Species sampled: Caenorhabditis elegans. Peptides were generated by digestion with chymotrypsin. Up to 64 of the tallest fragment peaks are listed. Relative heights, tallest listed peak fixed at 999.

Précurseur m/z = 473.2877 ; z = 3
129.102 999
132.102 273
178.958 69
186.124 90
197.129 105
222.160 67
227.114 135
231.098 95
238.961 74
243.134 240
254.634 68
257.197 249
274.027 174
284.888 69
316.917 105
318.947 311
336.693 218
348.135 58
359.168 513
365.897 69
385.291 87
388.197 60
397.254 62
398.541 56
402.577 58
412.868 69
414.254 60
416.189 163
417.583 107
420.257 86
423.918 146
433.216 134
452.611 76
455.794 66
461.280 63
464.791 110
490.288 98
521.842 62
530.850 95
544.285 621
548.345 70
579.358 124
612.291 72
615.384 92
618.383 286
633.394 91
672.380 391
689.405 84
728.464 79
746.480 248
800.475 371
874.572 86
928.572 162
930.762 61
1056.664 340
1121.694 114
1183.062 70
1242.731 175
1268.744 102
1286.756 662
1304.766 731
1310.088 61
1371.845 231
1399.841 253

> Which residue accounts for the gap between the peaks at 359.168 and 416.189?
The interval measures 57.021 and matches glycine (G), residue mass 57.021.

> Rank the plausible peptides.
* SRDGKKKKKTEL (near certain, 99%)

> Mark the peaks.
{"132.102": "y1", "186.124": "int. GK", "227.114": "b2-NH3", "231.098": "int. TE", "243.134": "y2-H2O", "257.197": "int. KK", "336.693": "b6^2", "359.168": "b3", "385.291": "int. KKK", "388.197": "a4", "416.189": "b4", "464.791": "b8^2", "490.288": "y4", "544.285": "b5", "579.358": "b10^2", "618.383": "y5", "672.380": "b6", "728.464": "y6-H2O", "746.480": "y6", "800.475": "b7", "874.572": "y7", "928.572": "b8", "1056.664": "b9", "1268.744": "b11-H2O", "1286.756": "b11"}

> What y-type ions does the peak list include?
y1, y4, y5, y6 and y7.

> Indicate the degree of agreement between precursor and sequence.
m/z (calc) = 473.2877; error = 0.0 ppm.

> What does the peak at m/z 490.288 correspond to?
m/z 490.288 is identified as y4, representing the last 4 residues (KTEL), charge 1+.